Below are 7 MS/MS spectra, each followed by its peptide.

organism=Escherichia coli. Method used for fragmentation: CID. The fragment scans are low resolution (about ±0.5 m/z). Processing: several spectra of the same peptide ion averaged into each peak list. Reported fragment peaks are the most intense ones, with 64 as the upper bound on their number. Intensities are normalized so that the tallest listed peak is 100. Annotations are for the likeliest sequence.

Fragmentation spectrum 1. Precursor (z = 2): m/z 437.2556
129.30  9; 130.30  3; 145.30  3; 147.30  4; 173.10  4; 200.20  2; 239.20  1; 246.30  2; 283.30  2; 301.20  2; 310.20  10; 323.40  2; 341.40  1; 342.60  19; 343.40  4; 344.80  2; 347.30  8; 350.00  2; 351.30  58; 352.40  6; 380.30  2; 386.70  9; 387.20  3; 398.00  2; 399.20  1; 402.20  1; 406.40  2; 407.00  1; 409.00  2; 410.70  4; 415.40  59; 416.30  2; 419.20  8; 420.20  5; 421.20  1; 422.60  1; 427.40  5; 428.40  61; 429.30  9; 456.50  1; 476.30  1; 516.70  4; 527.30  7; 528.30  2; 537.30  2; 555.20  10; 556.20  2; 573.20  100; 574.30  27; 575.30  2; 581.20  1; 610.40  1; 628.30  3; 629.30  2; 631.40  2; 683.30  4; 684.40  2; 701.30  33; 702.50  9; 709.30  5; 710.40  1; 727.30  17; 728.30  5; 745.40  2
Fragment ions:
347.30  y3+
573.20  y5+
701.30  y6+
351.30  y6++
386.70  y7++
173.10  b2+
527.30  b5+
628.30  b6+
727.30  b7+
555.20  y5-H2O+
683.30  y6-H2O+
283.30  b3-H2O+
380.30  b4-H2O+
709.30  b7-H2O+
428.40  parent-H2O++
528.30  b5+ isotope
556.20  y5-H2O+ isotope
574.30  y5+ isotope
728.30  b7+ isotope
Ranked matches: {"TAKPETVK": "99%"}
PTMs: none
Share of listed intensity explained: 63%
Backbone bonds with an ion: 6 of 7
Source protein: Large ribosomal subunit protein uL13 (rplM, P0AA10)
Residues: 5-12
Taxon: Escherichia coli

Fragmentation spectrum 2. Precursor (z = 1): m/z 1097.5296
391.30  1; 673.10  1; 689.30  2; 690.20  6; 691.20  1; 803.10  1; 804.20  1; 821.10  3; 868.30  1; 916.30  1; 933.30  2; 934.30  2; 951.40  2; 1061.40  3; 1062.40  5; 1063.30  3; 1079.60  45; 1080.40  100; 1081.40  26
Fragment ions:
933.30  b8-H2O+
1079.60  parent-H2O+
1080.40  parent-NH3+
Ranked matches: {"QTTFNDMIK": "90%"}
PTMs: none
Share of listed intensity explained: 71%
Backbone bonds with an ion: 0 of 8
Source protein: Purine nucleoside phosphorylase DeoD-type (deoD, P0ABP8)
Residues: 219-227
Taxon: Escherichia coli

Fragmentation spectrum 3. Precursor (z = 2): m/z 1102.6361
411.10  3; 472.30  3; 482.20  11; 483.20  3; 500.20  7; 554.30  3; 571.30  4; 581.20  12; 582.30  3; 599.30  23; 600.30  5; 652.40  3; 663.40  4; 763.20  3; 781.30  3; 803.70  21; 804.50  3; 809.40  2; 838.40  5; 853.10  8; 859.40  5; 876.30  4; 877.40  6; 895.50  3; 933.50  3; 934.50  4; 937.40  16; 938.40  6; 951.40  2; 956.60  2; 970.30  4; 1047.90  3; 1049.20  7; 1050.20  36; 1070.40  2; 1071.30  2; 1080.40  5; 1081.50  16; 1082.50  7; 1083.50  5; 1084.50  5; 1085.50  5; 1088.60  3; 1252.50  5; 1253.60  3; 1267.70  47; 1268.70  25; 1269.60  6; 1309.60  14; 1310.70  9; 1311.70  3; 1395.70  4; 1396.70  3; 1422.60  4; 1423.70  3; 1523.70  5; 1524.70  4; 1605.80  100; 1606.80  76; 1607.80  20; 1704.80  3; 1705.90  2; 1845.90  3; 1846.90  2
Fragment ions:
956.60  y8+
1267.70  y11+
1395.70  y12+
1605.80  y14+
803.70  y14++
853.10  y15++
500.20  b5+
599.30  b6+
809.40  b8+
937.40  b9+
1845.90  b17+
554.30  y5-NH3+
1050.20  y19-H2O++
411.10  b4-H2O+
482.20  b5-H2O+
581.20  b6-H2O+
600.30  b6+ isotope
1268.70  y11+ isotope
1396.70  y12+ isotope
1606.80  y14+ isotope
1846.90  b17+ isotope
Ranked matches: {"SEVLAVPLQPTLQQEVILAR": "90%"}
PTMs: none
Share of listed intensity explained: 66%
Backbone bonds with an ion: 6 of 19
Source protein: Lipoprotein NlpI (nlpI, P0AFB1)
Residues: 27-46
Taxon: Escherichia coli

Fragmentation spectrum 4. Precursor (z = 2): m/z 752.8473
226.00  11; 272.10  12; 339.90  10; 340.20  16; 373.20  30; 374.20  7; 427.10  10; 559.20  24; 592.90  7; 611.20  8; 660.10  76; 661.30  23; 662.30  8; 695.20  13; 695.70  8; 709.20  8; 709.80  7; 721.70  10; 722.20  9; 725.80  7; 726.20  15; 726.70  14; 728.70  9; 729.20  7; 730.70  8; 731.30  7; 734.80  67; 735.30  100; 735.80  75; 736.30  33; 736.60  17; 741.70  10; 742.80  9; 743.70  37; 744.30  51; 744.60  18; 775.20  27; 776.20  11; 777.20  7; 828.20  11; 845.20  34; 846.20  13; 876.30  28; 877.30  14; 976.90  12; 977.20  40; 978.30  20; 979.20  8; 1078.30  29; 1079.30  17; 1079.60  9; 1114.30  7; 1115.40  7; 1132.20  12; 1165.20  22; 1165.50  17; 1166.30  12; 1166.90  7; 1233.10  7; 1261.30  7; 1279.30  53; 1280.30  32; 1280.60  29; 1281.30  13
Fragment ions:
272.10  y2+
373.20  y3+
559.20  y5+
660.10  y6+
775.20  y7+
876.30  y8+
977.20  y9+
1078.30  y10+
1165.20  y11+
1279.30  y12+
226.00  b2+
340.20  b3+
427.10  b4+
845.20  b8+
1132.20  b11+
1261.30  y12-H2O+
611.20  b6-H2O+
828.20  b8-NH3+
1114.30  b11-H2O+
743.70  parent-H2O++
374.20  y3+ isotope
776.20  y7+ isotope
846.20  b8+ isotope
877.30  y8+ isotope
978.30  y9+ isotope
1079.30  y10+ isotope
1280.30  y12+ isotope
Ranked matches: {"PQNSTTTDTGETPR": "99%"}
PTMs: none
Share of listed intensity explained: 47%
Backbone bonds with an ion: 10 of 13
Source protein: Colicin I receptor (cirA, P17315)
Residues: 215-228
Taxon: Escherichia coli

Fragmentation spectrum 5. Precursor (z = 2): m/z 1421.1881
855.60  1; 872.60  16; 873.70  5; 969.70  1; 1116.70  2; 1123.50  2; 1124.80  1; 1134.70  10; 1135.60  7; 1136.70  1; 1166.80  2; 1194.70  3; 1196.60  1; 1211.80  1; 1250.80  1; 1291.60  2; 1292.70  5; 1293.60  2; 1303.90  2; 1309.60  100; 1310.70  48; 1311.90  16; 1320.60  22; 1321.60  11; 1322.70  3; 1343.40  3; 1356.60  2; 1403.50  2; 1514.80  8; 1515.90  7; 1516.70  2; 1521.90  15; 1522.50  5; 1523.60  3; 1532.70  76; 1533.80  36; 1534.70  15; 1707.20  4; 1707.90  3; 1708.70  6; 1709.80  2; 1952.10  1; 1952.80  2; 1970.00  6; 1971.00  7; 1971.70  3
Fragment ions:
872.60  y8+
1134.70  y10+
1320.60  y12+
1532.70  y14+
1343.40  y24++
1194.70  b10+
1309.60  b11+
1521.90  b13+
1707.90  b15+
1970.00  b17+
1116.70  y10-H2O+
1514.80  y14-H2O+
1291.60  b11-H2O+
1292.70  b11-NH3+
873.70  y8+ isotope
1135.60  y10+ isotope
1293.60  b11-NH3+ isotope
1310.70  b11+ isotope
1321.60  y12+ isotope
1533.80  y14+ isotope
1971.00  b17+ isotope
Ranked matches: {"RLDEVYALYADPDADFDKLAAEQGR": "90%"}
PTMs: none
Share of listed intensity explained: 82%
Backbone bonds with an ion: 6 of 24
Source protein: Energy-dependent translational throttle protein EttA (ettA, P0A9W3)
Residues: 103-127
Taxon: Escherichia coli

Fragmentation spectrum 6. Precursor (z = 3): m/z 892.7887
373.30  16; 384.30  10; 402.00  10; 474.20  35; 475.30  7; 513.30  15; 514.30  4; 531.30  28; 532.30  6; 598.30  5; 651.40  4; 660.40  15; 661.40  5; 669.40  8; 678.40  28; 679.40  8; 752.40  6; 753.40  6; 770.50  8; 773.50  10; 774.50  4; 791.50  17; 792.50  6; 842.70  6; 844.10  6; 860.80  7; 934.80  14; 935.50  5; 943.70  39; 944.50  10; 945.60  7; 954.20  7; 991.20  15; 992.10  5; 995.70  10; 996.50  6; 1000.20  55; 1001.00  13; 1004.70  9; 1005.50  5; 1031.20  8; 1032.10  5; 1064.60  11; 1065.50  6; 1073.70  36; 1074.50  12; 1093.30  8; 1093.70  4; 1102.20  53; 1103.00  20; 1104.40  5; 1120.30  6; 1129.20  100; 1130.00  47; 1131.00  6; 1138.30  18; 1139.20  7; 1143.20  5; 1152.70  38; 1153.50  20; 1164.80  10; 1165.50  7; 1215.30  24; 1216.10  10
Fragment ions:
373.30  y3+
474.20  y4+
531.30  y5+
678.40  y6+
791.50  y7+
954.20  y17++
1004.70  y18++
1138.30  y21++
598.30  b6+
669.40  b7+
770.50  b8+
943.70  b18++
1000.20  b19++
1073.70  b20++
1102.20  b21++
1152.70  b22++
513.30  y5-H2O+
660.40  y6-H2O+
773.50  y7-H2O+
1129.20  y21-H2O++
1164.80  y22-H2O++
1215.30  y23-H2O++
384.30  b4-H2O+
651.40  b7-H2O+
752.40  b8-H2O+
753.40  b8-NH3+
991.20  b19-H2O++
1064.60  b20-H2O++
995.70  b10+ or y18-H2O++
475.30  y4+ isotope
532.30  y5+ isotope
679.40  y6+ isotope
792.50  y7+ isotope
Ranked matches: {"TQTAPVATPQELADYDAIIFGTPTR": "90%"}
PTMs: none
Share of listed intensity explained: 70%
Backbone bonds with an ion: 9 of 24
Source protein: NAD(P)H dehydrogenase (quinone) (wrbA, P0A8G6)
Residues: 55-79
Taxon: Escherichia coli

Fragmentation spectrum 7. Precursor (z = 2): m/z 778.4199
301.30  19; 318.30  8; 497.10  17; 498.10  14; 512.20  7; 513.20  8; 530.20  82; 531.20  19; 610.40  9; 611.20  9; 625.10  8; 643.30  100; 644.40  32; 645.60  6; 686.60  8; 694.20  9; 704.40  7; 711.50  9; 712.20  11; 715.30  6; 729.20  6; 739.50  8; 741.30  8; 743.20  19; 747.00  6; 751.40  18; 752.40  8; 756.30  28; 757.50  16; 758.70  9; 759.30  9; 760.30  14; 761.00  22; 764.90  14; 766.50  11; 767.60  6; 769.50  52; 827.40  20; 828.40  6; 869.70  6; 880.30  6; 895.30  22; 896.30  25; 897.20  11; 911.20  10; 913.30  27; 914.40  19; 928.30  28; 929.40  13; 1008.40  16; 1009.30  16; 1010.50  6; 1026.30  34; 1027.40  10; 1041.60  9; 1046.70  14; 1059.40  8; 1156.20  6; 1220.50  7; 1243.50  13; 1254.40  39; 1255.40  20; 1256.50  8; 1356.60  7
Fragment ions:
318.30  y3+
530.20  y5+
643.30  y6+
756.30  y7+
827.40  y8+
928.30  y9+
1041.60  y10+
1243.50  y12+
1356.60  y13+
729.20  b7+
913.30  b9+
1026.30  b10+
513.20  y5-NH3+
625.10  y6-H2O+
497.10  b5-H2O+
610.40  b6-H2O+
611.20  b6-NH3+
712.20  b7-NH3+
895.30  b9-H2O+
896.30  b9-NH3+
1008.40  b10-H2O+
1220.50  b12-H2O+
769.50  parent-H2O++
531.20  y5+ isotope
644.40  y6+ isotope
828.40  y8+ isotope
897.20  b9-NH3+ isotope
914.40  b9+ isotope
929.40  y9+ isotope
1027.40  b10+ isotope
Ranked matches: {"QALSDITAILPDGNK": "99%"}
PTMs: none
Share of listed intensity explained: 63%
Backbone bonds with an ion: 9 of 14
Source protein: Maltose/maltodextrin transport system permease protein MalF (malF, P02916)
Residues: 181-195
Taxon: Escherichia coli